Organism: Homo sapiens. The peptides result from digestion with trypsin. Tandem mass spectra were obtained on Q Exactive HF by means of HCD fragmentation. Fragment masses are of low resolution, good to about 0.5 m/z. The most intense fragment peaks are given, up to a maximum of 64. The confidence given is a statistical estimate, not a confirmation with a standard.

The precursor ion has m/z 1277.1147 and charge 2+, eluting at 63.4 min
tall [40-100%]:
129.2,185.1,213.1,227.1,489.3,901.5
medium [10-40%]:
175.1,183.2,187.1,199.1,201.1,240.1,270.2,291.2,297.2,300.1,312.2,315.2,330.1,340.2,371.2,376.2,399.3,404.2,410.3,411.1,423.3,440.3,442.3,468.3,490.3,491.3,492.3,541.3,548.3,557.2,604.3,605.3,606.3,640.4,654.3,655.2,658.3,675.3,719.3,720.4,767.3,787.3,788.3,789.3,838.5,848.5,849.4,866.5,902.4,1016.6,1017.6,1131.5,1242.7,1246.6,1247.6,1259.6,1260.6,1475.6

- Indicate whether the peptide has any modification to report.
  No modification to report.

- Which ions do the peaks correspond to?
  175.1: y1
185.1: a2
213.1: b2
270.2: b3
371.2: a4
376.2: y3
399.3: b4
489.3: y4
490.3: y4 13C
604.3: y5
654.3: b13 2+
658.3: y6-NH3
675.3: y6
788.3: y7
789.3: y7 13C
838.5: a8
848.5: b8-H2O
849.4: b8-NH3
866.5: b8
901.5: y8
902.4: y8 13C
1016.6: y9
1017.6: y9 13C
1131.5: y10
1246.6: y11
1247.6: y11 13C
1475.6: y14

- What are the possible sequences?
  VLGEKPELPDGGDDDDIIADISNR (almost certain)

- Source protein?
  Scinderin (SCIN, Q9Y6U3), residues 223 to 246.